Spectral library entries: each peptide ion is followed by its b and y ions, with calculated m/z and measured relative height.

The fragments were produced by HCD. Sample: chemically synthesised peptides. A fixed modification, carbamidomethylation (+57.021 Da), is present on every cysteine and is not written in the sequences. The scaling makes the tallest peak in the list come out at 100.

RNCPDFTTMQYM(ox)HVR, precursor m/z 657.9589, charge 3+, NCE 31
<peaks>
- 175.119 <28> <y1+>
- 206.127 <5> <y3++>
- 274.187 <18> <y2+>
- 322.134 <11> <b5++>
- 361.176 <8> <y5++>
- 395.669 <4> <b6++>
- 411.246 <24> <y3+>
- 425.205 <7> <y6++>
- 431.182 <27> <b3+>
- 446.193 <12> <b7++>
- 490.726 <16> <y7++>
- 541.250 <14> <y8++>
- 558.282 <19> <y4+>
- 562.237 <3> <b9++>
- 591.773 <6> <y9++>
- 643.262 <100> <b5+>
- 665.308 <3> <y10++>
- 721.345 <55> <y5+>
- 790.330 <45> <b6+>
- 849.404 <47> <y6+>
- 891.378 <29> <b7+>
- 980.444 <25> <y7+>
- 992.425 <42> <b8+>
- 1081.492 <21> <y8+>
- 1123.466 <19> <b9+>
- 1182.539 <4> <y9+>
- 1251.525 <10> <b10+>
</peaks>

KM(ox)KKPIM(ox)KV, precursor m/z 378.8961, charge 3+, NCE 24
<peaks>
- 118.086 <71> <y1+>
- 246.181 <29> <y2+>
- 266.667 <25> <b4++>
- 276.138 <30> <b2+>
- 302.180 <100> <y5++>
- 393.217 <27> <y3+>
- 404.233 <23> <b3+>
- 430.275 <33> <y7++>
- 445.254 <32> <b7++>
- 503.793 <72> <y8++>
- 509.301 <61> <b8++>
- 532.328 <32> <b4+>
- 603.353 <71> <y5+>
</peaks>

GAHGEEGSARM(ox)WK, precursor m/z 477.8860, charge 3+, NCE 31
<peaks>
- 129.066 <4> <b2+>
- 147.113 <13> <y1+>
- 266.125 <30> <b3+>
- 291.119 <1> <b6++>
- 323.146 <5> <b4+>
- 333.192 <4> <y2+>
- 354.187 <2> <y5++>
- 363.146 <1> <b8++>
- 397.703 <1> <y6++>
- 426.213 <18> <y7++>
- 452.189 <7> <b5+>
- 476.715 <5> <b10++>
- 480.228 <2> <y3+>
- 490.735 <12> <y8++>
- 550.233 <9> <b11++>
- 555.256 <8> <y9++>
- 581.231 <5> <b6+>
- 583.767 <100> <y10++>
- 636.329 <1> <y4+>
- 638.253 <3> <b7+>
- 643.273 <7> <b12++>
- 652.296 <24> <y11++>
- 707.366 <2> <y5+>
- 725.285 <1> <b8+>
- 794.398 <2> <y6+>
- 851.419 <4> <y7+>
- 980.462 <2> <y8+>
- 1166.526 <1> <y10+>
</peaks>

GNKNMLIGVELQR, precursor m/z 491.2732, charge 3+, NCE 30
<peaks>
- 172.072 <1> <b2+>
- 175.119 <10> <y1+>
- 273.129 <1> <b5++>
- 300.167 <2> <b3+>
- 303.178 <6> <y2+>
- 322.690 <2> <y5++>
- 329.671 <2> <b6++>
- 407.743 <1> <y7++>
- 414.210 <3> <b4+>
- 416.262 <23> <y3+>
- 545.304 <48> <y4+>
- 644.373 <15> <y5+>
- 650.874 <1> <y11++>
- 658.334 <28> <b6+>
- 701.394 <100> <y6+>
- 771.418 <4> <b7+>
- 814.478 <26> <y7+>
- 828.440 <6> <b8+>
</peaks>

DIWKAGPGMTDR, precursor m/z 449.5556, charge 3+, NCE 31
<peaks>
- 175.119 <27> <y1+>
- 196.100 <1> <y3++>
- 229.118 <12> <b2+>
- 290.146 <9> <y2+>
- 338.658 <8> <y6++>
- 367.169 <1> <y7++>
- 391.194 <21> <y3+>
- 415.198 <1> <b3+>
- 466.735 <36> <y9++>
- 522.234 <8> <y4+>
- 529.260 <1> <b10++>
- 559.774 <25> <y10++>
- 579.255 <17> <y5+>
- 614.330 <1> <b5+>
- 671.351 <3> <b6+>
- 676.308 <17> <y6+>
- 733.330 <39> <y7+>
- 804.367 <100> <y8+>
- 932.462 <5> <y9+>
</peaks>